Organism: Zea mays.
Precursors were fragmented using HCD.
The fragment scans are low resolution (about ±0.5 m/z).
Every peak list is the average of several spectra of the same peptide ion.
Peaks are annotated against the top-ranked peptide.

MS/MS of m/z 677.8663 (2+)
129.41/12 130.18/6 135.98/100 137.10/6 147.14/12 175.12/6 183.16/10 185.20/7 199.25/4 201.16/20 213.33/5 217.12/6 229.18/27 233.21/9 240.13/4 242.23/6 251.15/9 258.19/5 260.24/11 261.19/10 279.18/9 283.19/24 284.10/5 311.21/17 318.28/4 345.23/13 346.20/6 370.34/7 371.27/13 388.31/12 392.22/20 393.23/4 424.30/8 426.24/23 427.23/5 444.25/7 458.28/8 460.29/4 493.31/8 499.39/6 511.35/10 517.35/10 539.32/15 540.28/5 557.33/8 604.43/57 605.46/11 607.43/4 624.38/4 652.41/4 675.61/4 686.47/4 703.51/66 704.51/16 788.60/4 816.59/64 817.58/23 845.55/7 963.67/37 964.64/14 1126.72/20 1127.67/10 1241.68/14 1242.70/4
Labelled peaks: 147.14: y1, 260.24: y2, 388.31: y3, 517.35: y4, 604.43: y5, 703.51: y6, 816.59: y7, 963.67: y8, 1126.72: y9, 1241.68: y10, 229.18: b2, 392.22: b3, 539.32: b4, 652.41: b5, 242.23: y2-H2O, 370.34: y3-H2O, 371.27: y3-NH3, 499.39: y4-H2O, 686.47: y6-NH3, 201.16: a2, 511.35: a4, 624.38: a5, 135.98: immonium Y, 393.23: b3 iso1, 540.28: b4 iso1, 605.46: y5 iso1, 704.51: y6 iso1, 817.58: y7 iso1, 964.64: y8 iso1, 1127.67: y9 iso1, 1242.70: y10 iso1
Best match: IDYFLVSEQLK, probability 0.99
PTMs: none; Monoisotopic mass: 1353.7180 Da; Matched intensity: 70%; Cleavages seen: 10 of 10; Order not fixed by the main ion series: none